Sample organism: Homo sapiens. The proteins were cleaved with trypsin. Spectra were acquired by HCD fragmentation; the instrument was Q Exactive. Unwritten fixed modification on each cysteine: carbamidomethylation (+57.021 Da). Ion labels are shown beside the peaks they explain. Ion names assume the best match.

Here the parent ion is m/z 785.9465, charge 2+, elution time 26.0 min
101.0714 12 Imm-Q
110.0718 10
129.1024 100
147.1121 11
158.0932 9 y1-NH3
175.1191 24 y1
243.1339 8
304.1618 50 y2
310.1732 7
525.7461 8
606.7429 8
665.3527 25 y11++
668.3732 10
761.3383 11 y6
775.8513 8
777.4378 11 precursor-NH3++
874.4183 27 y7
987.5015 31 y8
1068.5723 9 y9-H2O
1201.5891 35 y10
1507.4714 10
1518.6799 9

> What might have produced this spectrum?
KLKDVLLQVDDER
Conf.: 99%

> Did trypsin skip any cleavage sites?
2; cleavage was missed after K1 and K3.

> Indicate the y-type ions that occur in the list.
y1, y2, y6, y7, y8, y10 and y11.